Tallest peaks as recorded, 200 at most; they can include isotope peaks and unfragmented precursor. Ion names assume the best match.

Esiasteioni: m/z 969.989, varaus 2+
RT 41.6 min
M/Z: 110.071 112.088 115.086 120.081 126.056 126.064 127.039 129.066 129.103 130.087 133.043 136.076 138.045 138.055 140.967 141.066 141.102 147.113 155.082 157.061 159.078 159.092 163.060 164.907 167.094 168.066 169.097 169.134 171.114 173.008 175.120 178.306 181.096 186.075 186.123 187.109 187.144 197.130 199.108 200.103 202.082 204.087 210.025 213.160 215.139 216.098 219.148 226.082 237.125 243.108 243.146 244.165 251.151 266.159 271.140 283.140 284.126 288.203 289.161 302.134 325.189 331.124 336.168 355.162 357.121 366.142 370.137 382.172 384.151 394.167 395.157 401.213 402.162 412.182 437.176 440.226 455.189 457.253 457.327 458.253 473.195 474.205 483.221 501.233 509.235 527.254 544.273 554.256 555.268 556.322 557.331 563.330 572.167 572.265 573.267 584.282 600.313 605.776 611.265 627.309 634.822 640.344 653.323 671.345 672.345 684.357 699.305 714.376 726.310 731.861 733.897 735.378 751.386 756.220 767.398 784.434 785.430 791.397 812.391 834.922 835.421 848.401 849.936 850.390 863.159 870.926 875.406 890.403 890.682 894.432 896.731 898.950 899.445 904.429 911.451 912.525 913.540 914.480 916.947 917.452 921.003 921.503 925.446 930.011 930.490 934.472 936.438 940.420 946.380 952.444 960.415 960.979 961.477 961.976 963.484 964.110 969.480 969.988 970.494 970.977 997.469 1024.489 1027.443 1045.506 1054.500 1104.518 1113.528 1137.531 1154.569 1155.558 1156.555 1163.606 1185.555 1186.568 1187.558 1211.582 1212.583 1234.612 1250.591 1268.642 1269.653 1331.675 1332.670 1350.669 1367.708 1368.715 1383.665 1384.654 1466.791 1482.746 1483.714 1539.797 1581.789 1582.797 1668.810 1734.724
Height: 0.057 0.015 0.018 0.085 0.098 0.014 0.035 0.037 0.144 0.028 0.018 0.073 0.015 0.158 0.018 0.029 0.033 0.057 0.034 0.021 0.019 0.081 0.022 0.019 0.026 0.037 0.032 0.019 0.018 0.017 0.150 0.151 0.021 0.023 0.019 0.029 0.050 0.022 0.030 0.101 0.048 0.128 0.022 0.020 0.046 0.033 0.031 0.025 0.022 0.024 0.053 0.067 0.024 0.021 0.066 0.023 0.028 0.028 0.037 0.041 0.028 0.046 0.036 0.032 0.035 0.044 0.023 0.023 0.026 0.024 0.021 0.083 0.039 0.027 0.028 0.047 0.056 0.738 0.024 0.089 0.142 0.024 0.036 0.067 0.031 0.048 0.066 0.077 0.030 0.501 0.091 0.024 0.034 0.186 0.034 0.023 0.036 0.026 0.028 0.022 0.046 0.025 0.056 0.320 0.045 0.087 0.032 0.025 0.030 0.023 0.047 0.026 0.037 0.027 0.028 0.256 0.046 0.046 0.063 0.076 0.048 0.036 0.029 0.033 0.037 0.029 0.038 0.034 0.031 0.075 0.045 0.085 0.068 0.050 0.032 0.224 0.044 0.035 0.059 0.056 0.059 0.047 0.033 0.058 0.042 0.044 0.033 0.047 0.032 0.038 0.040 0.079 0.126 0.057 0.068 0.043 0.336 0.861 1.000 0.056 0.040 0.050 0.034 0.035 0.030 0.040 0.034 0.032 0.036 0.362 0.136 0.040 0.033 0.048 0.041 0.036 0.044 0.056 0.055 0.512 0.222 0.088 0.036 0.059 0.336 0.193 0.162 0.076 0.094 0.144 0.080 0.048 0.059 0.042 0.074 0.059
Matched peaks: 112.088: immonium R-NH3, 115.086: a2, 129.066: internal-AG, 136.076: immonium Y, 141.066: internal-AS-H2O, 141.102: internal-PA-CO, 159.078: internal-AS, 169.097: internal-PA, 169.134: internal-VP-CO, 175.120: y1, 197.130: internal-VP, 200.103: b3, 213.160: internal-VL, 216.098: internal-GAS, 243.146: a4, 271.140: b4, 283.140: internal-PAN, 284.126: internal-SDV-H2O, 289.161: y2, 302.134: internal-SDV, 331.124: internal-GASD, 357.121: internal-LY(ph), 440.226: y4-NH3, 455.189: b6-H2O, 457.253: y4, 458.253: y4 isotope, 473.195: b6, 544.273: a7, 554.256: b7-H2O, 556.322: y5, 572.265: b7, 573.267: b7 isotope, 584.282: internal-VLY(ph)K, 634.822: b12^2+, 653.323: b8-H2O, 671.345: b8, 672.345: b8 isotope, 684.357: y11^2+, 733.897: y12^2+, 767.398: y7-NH3, 784.434: b9, 791.397: y13^2+, 834.922: y14^2+, 835.421: y14^2+ isotope, 898.950: y16^2+, 899.445: y16^2+ isotope, 912.525: y8, 921.003: p-H3PO4^2+, 921.503: p-H3PO4^2+ isotope, 934.472: y17^2+, 960.979: p-H2O^2+, 961.477: p-NH3^2+, 961.976: p-NH3^2+ isotope, 969.988: p^2+, 970.494: p^2+ isotope, 1027.443: b10, 1137.531: b11-H2O, 1155.558: b11, 1156.555: b11 isotope, 1268.642: b12, 1269.653: b12 isotope, 1350.669: y11-NH3, 1367.708: y11, 1368.715: y11 isotope, 1383.665: b13, 1466.791: y12, 1482.746: b14, 1581.789: y13, 1582.797: y13 isotope, 1668.810: y14
Proposed peptide: AAGASDVVLY(ph)KIDVPANR - very strong
Modified residues: phosphorylation on Y10
Calculated mass: 1937.9612 Da
Intensity explained: 62%
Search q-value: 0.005
Protein match: Phenylalanine--tRNA ligase beta subunit (FARSB, Q9NSD9)
Protein's organism: Homo sapiens
Precursor neutral mass: 1937.963 Da

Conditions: The analysed material came from Homo sapiens. Sample conditions: strain: HepG2; material: cells; genotype: ectopic expression of FLAG-tagged insulin receptor; extract: anti-FLAG immunoprecipitation of insulin receptor, on-bead trypsin digest. The digestion used trypsin. Mass spectrometer Orbitrap Fusion Lumos, fragmentation HCD.